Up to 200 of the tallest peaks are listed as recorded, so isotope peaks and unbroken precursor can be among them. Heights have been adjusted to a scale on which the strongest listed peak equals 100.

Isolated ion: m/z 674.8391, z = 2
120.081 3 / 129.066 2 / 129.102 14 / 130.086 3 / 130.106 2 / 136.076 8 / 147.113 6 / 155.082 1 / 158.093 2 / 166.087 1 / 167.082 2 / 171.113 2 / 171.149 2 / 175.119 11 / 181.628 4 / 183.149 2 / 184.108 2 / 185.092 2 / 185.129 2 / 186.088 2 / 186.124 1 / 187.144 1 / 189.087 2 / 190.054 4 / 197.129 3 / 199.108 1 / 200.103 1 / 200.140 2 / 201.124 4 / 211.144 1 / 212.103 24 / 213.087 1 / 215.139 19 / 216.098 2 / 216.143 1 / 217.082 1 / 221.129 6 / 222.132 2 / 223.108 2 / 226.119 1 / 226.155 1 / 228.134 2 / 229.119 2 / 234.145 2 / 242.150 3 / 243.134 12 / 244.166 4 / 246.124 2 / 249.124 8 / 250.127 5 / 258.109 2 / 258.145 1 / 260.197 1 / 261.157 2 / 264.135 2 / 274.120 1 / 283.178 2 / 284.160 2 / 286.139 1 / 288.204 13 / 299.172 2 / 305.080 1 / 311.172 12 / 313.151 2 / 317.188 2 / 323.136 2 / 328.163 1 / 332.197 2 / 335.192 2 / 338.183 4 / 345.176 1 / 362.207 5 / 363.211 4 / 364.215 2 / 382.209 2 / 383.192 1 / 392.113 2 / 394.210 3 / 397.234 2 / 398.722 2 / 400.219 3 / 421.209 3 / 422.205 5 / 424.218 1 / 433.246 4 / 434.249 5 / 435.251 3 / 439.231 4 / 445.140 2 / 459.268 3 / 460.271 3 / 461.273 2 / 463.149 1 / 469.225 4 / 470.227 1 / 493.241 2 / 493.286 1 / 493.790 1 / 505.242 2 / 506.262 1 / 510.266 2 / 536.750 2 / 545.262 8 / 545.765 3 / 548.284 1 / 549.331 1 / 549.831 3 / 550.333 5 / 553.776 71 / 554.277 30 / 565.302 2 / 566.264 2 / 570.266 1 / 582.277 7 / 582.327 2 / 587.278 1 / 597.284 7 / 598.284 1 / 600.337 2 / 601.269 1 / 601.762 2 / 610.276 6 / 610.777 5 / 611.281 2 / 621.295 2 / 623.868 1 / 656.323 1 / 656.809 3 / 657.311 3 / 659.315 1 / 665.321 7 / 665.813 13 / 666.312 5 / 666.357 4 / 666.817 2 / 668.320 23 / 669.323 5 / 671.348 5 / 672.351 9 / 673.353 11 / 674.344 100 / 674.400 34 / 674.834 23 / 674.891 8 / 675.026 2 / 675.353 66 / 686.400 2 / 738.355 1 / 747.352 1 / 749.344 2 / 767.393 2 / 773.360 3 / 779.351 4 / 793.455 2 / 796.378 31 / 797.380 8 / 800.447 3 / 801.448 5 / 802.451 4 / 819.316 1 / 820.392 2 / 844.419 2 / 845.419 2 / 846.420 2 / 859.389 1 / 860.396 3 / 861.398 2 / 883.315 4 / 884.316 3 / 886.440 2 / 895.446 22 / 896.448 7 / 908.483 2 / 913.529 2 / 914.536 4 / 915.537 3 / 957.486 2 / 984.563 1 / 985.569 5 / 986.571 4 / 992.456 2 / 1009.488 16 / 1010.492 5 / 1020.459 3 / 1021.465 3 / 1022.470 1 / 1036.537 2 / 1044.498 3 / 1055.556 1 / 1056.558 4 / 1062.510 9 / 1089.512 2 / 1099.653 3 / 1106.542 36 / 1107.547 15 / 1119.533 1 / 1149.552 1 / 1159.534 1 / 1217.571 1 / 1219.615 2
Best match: LEPNVQAQMYR 99%
Mods: none
Chemical formula: C58H93N17O18S
Calculated mass: 1347.6605 Da
Explained intensity: 40%
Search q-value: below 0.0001
Measured neutral mass: 1347.664 Da
Annotated peaks: y1 (175.119), y2 (338.183), y3 (469.225), y4 (597.284), y5 (668.320), y6 (796.378), y7 (895.446), y8 (1009.488), y9 (1106.542), y9^2 (553.776), b2 (243.134), y1-NH3 (158.093), y6-NH3 (779.351), y8-NH3 (992.456), y9-NH3 (1089.512), y9-NH3^2 (545.262), y10-H2O (1217.571), a2 (215.139), precursor^2 (674.834), internal PN-CO (184.108), internal QA (200.103), internal VQ-CO (200.140), internal PN (212.103), internal VQ (228.134), internal VQA (299.172), internal PNV (311.172), internal QAQ (328.163), internal PNVQ (439.231), internal PNVQA (510.266), imm. Y (136.076), a2 M+1 (216.143), y3 M+1 (470.227), y9-NH3^2 M+1 (545.765), y9^2 M+1 (554.277), y4 M+1 (598.284), y5 M+1 (669.323), y6 M+1 (797.380), y7 M+1 (896.448), y8 M+1 (1010.492), y9 M+1 (1107.547)

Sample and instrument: In terms of species, the sample is from Cricetulus griseus. Experimental condition: strain: CHO-K1GS (non-antibody producing); material: cell pellet; medium: CD FortiCHO with 4 mM L-glutamine; treatment: cycloheximide before harvest; dose: 100 µg/ml for 5 min; time: 96 h (exponential phase). Digested with trypsin. These are HCD spectra acquired on Orbitrap Eclipse.